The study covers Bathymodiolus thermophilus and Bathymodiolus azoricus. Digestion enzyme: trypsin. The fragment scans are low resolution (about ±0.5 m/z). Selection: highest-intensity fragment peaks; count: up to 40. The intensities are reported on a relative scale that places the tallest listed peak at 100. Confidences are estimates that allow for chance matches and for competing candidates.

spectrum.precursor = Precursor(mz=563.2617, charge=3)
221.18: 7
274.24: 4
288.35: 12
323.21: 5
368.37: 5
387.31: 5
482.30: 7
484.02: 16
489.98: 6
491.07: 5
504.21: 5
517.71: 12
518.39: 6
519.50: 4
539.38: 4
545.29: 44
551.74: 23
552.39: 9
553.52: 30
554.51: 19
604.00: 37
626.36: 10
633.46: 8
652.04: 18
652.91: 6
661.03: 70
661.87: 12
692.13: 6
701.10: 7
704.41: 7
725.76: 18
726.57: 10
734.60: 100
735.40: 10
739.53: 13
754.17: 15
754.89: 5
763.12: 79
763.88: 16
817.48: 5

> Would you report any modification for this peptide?
No reportable modification.

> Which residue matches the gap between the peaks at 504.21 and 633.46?
Gap: 129.25 | Match: glutamate (E) | Residue mass: 129.04

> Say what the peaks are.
[(288.35, "y_2 +IR"), (504.21, "y_4 +SE"), (633.46, "y_5 +E"), (517.71, "y_8++ +TYH"), (553.52, "y_9++ +A"), (604.00, "y_10++ +T"), (661.03, "y_11++ +N"), (734.60, "y_12++ +F"), (763.12, "y_13++ +G"), (221.18, "b_2 +YG"), (368.37, "b_3 +F"), (482.30, "b_4 +N"), (701.10, "b_12++"), (652.04, "y_11-H2O++"), (754.17, "y_13-H2O++"), (626.36, "a_6")]

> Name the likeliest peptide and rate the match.
YGFNTATYHESEIR [0.99]

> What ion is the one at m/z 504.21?
The signal at m/z 504.21 is annotated y_4: the last 4 residues (SEIR), charge 1+.